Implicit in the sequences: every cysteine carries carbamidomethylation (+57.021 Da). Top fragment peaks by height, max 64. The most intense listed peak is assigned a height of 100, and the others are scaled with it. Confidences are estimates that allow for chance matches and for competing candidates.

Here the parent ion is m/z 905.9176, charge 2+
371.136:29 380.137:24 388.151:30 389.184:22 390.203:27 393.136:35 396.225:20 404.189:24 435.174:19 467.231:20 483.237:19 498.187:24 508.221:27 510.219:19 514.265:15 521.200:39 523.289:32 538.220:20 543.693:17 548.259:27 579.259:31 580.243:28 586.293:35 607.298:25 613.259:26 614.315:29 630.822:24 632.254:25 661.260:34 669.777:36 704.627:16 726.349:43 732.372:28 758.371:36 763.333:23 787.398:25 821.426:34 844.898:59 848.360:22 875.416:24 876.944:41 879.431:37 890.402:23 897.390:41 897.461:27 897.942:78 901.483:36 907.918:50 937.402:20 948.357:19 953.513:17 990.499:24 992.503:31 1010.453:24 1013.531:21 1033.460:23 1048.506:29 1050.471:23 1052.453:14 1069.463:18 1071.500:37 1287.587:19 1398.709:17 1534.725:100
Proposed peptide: DYNQLEFNYTQTFK, 90%
Modified residues: none
Elemental formula: C83H115N19O27
Explained intensity: 15%
Cleavages seen: 5 of 13
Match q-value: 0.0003
Measured neutral mass: 1809.821 Da
Order taken from the database: D1-N3, L5-E6, F7-N8, Y9-T10, Q11-K14
Peak identities: 523.289 [y4]; 787.398 [y6]; 1048.506 [y8]; 393.136 [b3]; 521.200 [b4]; 763.333 [b6]; 607.298 [y5-17]; 758.371 [y12-17^2+]; 897.390 [precursor-17^2+]

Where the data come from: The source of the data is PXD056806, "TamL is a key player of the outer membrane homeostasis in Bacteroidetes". Derived from Flavobacterium johnsoniae. Sample conditions: medium: CYE medium. Digestion protease: trypsin. Instrument | timsTOF Pro.